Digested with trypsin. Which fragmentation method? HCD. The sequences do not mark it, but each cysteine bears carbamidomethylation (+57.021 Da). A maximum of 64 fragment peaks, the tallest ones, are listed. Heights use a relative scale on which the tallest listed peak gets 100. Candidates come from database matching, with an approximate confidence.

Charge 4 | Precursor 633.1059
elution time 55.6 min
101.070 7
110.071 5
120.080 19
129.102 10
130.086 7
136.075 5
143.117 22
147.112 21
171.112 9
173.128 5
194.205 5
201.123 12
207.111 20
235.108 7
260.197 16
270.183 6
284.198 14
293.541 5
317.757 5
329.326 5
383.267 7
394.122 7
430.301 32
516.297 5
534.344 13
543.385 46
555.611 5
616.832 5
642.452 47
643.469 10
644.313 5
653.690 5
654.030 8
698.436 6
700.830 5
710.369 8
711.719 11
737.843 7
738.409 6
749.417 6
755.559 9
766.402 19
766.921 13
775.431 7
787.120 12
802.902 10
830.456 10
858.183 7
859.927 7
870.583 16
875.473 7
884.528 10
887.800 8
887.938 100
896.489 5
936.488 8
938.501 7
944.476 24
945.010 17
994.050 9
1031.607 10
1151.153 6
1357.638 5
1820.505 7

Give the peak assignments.
mz,ion
147.11,y1
260.20,y2
430.30,y4
543.39,y5
642.45,y6
870.58,y8
711.72,y18+++
749.42,y19+++
787.12,y20+++
171.11,b2
284.20,b3
534.34,b5
616.83,b10++
766.40,b13++
887.94,b15++
944.48,b16++
129.10,y1-H2O
130.09,y1-NH3
143.12,a2
270.18,VIG internal
383.27,IVIG internal
101.07,immonium Q
110.07,immonium H
136.08,immonium Y

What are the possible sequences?
GLILHYYSEREGLQDIVIGIIK [confident, 99%]

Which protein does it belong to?
Guanylate cyclase soluble subunit beta-1 (GUCY1B1, Q02153), residues 130 to 151.

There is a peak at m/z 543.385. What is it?
For m/z 543.385, the assignment is y5: the last 5 residues (IGIIK), charge 1+.